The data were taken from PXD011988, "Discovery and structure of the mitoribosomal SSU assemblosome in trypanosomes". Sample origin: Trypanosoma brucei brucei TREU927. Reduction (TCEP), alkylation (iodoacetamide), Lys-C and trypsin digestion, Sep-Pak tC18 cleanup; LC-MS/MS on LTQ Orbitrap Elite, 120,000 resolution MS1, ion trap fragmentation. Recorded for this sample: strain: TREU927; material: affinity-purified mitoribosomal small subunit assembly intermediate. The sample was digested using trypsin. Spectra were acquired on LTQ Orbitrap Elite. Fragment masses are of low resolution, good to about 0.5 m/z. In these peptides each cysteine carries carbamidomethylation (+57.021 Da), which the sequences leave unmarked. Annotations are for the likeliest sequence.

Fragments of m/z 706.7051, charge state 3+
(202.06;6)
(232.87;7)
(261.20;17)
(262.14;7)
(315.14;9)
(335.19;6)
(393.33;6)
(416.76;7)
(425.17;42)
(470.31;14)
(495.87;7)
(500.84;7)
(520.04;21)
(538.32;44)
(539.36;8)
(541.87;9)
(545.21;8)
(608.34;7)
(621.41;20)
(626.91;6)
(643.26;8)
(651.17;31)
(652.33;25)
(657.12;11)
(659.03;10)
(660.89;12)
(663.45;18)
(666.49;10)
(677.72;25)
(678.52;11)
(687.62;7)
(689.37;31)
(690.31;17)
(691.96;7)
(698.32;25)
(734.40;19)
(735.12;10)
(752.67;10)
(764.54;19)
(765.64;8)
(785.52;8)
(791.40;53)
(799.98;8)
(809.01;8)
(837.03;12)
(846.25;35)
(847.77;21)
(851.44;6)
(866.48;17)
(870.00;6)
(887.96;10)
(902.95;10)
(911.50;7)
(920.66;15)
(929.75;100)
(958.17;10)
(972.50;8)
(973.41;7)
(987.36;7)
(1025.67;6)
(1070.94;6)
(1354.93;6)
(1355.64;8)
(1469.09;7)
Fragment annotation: y3 at 425.17; y4 at 538.32; y6 at 764.54; y7 at 911.50; y10(2+) at 659.03; y15(2+) at 929.75; b2 at 261.20; b11(2+) at 677.72; b12(2+) at 734.40; b13(2+) at 791.40; b14(2+) at 847.77; b16(2+) at 972.50; y4 isotope at 539.36; y6 isotope at 765.64
Suggested sequence: LFPDTEVYNQFLLLYSR
Match probability: 0.90
Other candidates: none found
Modified residues: none
Calculated mass: 2117.0833 Da
Matched intensity: 40%
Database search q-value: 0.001
Neutral mass: 2117.093 Da